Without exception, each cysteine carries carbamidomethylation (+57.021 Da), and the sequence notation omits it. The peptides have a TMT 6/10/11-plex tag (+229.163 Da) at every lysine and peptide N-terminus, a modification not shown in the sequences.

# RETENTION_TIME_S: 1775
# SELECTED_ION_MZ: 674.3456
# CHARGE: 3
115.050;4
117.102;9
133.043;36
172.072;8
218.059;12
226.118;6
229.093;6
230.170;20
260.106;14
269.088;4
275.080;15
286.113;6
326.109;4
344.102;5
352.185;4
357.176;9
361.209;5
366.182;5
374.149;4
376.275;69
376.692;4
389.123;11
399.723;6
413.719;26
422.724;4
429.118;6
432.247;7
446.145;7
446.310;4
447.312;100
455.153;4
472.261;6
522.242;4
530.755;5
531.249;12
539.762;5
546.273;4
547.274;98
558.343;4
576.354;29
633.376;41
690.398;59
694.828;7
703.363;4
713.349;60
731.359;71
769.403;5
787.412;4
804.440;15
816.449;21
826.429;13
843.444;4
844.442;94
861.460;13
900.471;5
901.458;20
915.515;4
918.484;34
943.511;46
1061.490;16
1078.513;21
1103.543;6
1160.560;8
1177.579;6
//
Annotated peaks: 115.050 -> GG internal | 133.043 -> Imm-C(cam) | 172.072 -> GN internal | 218.059 -> CG internal | 229.093 -> GGN internal | 230.170 -> cleaved tag | 260.106 -> VC internal | 275.080 -> CGG internal | 286.113 -> GGNG internal | 361.209 -> b1 | 374.149 -> VCGG internal | 376.275 -> y1 | 389.123 -> CGGN internal | 422.724 -> y7-17(2+) | 432.247 -> b2 | 447.312 -> y2 | 530.755 -> y9-18(2+) | 531.249 -> y9-17(2+) | 539.762 -> y9(2+) | 547.274 -> b3 | 558.343 -> y3-18 | 576.354 -> y3 | 633.376 -> y4 | 690.398 -> y5 | 703.363 -> a5 | 713.349 -> b5-18 | 731.359 -> b5 | 787.412 -> y6-17 | 804.440 -> y6 | 816.449 -> a6 | 826.429 -> b6-18 | 843.444 -> y7-18 | 844.442 -> b6 | 861.460 -> y7 | 900.471 -> y8-18 | 901.458 -> y8-17 | 915.515 -> a7 | 918.484 -> y8 | 943.511 -> b7 | 1061.490 -> y9-17 | 1078.513 -> y9 | 1103.543 -> b8 | 1160.560 -> b9 | 1177.579 -> y10
First choice: MADPSIVCGGNGGEAK (near certain)
Error: +1.3 ppm; Matched intensity: 89%; Cleavages seen: 14 of 15; Organism: Oceanidesulfovibrio marinus; Order taken from the database: P4-S5

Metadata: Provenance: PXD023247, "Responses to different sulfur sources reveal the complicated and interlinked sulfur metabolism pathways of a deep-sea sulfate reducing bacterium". The biological material was derived from Oceanidesulfovibrio marinus. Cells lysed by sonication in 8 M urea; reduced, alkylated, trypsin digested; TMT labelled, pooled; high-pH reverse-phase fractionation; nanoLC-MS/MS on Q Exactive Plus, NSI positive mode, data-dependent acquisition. Enzymatic digestion was performed using trypsin. How were the spectra acquired? On Q Exactive Plus, using HCD.